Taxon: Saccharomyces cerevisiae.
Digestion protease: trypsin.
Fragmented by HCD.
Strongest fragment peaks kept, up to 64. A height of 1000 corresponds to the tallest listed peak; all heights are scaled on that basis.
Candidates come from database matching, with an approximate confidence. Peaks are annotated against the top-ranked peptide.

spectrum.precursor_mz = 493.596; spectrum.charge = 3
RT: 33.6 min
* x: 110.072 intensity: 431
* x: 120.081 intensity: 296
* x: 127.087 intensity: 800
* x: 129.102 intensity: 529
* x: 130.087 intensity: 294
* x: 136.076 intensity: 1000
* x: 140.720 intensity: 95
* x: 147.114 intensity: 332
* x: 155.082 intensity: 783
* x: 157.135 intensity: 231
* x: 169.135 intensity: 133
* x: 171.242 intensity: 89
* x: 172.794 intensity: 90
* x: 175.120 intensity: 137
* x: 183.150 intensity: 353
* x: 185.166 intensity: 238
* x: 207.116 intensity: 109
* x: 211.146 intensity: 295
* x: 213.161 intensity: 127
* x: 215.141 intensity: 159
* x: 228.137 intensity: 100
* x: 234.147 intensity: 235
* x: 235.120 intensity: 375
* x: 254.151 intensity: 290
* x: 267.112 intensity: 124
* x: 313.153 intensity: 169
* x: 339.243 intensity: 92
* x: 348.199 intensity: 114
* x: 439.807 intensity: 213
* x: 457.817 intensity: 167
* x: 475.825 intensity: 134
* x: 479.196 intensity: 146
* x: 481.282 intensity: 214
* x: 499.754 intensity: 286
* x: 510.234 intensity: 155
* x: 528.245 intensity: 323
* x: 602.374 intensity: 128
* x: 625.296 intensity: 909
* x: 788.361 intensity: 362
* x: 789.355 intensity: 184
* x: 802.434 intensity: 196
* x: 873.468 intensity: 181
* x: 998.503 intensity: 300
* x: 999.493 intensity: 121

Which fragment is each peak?
ion	m/z
immonium H	110.072
a(2)	127.087
y(1)-H2O	129.102
y(1)-NH3	130.087
immonium Y	136.076
y(1)	147.114
b(2)	155.082
int. PL-CO	183.150
int. VI-CO	185.166
int. PL	211.146
int. VI	213.161
int. IN	228.137
int. PH	235.120
b(3)	254.151
int. HE	267.112
y(5)^2+	313.153
b(5)	481.282
y(8)^2+	499.754
y(4)-H2O	510.234
y(4)	528.245
y(5)	625.296
y(6)	788.361
y(8)	998.503

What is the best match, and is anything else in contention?
GPVINPLYPHEDK [0.99]

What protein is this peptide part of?
Glutamyl-tRNA(Gln) amidotransferase subunit A, mitochondrial (HER2, Q03557), residues 112 to 124.

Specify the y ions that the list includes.
y1, y4, y5, y6 and y8.

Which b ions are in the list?
b2, b3 and b5.